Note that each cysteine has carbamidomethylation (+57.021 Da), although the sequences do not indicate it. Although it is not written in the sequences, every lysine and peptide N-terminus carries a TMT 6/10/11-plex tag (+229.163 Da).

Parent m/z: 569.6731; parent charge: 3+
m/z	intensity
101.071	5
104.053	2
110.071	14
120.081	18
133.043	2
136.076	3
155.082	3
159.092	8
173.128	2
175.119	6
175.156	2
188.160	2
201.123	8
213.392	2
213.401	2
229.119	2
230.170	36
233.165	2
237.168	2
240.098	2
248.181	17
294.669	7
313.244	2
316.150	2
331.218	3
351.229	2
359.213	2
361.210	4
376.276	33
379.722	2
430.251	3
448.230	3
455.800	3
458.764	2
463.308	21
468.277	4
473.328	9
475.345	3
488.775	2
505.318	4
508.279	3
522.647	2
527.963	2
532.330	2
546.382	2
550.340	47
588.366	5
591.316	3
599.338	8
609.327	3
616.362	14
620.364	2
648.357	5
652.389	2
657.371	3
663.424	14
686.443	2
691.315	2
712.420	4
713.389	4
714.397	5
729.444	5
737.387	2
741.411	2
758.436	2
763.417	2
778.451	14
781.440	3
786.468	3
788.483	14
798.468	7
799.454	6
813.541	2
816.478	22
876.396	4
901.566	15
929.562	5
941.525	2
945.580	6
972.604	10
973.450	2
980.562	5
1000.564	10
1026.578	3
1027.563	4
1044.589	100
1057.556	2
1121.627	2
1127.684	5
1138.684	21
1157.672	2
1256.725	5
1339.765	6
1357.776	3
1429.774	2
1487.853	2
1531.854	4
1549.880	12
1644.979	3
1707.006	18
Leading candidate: RTELSIDISSK (99%)
PTMs: only the fixed ones | Formula: C68[13C]8H133N17[15N]2O24 | Calculated mass: 1705.9980 Da | Mass error: -0.3 ppm | Matched intensity: 58% | Cleavages seen: 8 of 10 | Taxon: Homo sapiens
Fragment ions:
173.128  int LS-28
201.123  int LS
229.119  int ID
230.170  whole tag
316.150  int SID
376.276  y1
463.308  y2
532.330  y3-18
550.340  y3
588.366  a3
599.338  b3-17
616.362  b3
657.371  b10-18(2+)
663.424  y4
712.420  b4-17
729.444  b4
778.451  y5
788.483  a5
798.468  b5-18
799.454  b5-17
816.478  b5
901.566  a6
929.562  b6
1026.578  b7-18
1027.563  b7-17
1044.589  b7
1157.672  b8
1707.006  prec

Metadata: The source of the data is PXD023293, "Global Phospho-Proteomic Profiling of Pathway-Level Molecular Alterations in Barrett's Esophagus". Organism: Homo sapiens. Sample conditions: material: esophageal biopsy; multiplexed: Barrett's esophagus, paired adjacent normal and non-Barrett's control biopsies. The protease here was trypsin. Mass spectrometer used: Q Exactive HF-X. Fragments with a clear isotope pattern were recalculated as singly charged ions.